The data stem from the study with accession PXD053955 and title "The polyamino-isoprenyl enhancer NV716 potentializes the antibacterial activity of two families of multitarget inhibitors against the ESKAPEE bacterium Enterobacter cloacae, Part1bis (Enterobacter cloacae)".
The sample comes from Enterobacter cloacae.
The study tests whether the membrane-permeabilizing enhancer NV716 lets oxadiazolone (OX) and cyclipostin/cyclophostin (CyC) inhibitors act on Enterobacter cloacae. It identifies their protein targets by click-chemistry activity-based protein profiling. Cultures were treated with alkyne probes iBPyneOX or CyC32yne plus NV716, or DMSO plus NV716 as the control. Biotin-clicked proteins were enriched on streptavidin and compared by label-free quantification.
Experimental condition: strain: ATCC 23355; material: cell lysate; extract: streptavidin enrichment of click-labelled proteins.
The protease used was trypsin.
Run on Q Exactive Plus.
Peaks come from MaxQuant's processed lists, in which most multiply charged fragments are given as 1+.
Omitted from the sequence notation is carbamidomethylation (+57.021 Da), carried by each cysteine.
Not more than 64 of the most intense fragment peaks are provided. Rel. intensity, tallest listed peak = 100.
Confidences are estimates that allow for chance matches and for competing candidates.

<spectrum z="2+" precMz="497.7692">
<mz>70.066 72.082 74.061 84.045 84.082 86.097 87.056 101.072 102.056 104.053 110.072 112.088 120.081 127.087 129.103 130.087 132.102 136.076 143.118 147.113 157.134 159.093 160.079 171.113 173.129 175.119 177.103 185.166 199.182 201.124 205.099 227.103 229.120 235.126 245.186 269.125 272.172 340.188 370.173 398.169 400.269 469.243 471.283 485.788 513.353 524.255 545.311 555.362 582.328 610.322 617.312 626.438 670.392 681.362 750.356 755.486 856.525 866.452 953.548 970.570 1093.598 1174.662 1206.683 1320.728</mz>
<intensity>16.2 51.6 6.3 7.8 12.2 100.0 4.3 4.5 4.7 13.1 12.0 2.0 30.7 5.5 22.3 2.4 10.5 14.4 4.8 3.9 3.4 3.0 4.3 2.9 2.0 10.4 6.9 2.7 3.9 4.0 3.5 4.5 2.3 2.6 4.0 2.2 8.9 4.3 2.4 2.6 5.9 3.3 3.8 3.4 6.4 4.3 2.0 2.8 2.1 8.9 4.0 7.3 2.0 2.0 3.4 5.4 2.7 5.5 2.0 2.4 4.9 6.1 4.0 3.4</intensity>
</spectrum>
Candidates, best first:
1) MTKYPELL | 0.80
Ion assignments: imm. L/I at 86.097, imm. P at 70.066, imm. Y at 136.076, imm. M at 104.053, imm. K-NH3 at 84.082, y1 at 132.102, imm. E-H2O at 84.045, imm. T at 74.061, imm. E at 102.056, b4 at 524.255, internal-PEL at 340.188, y2 at 245.186, y4 at 471.283, a2 at 205.099, b6 at 750.356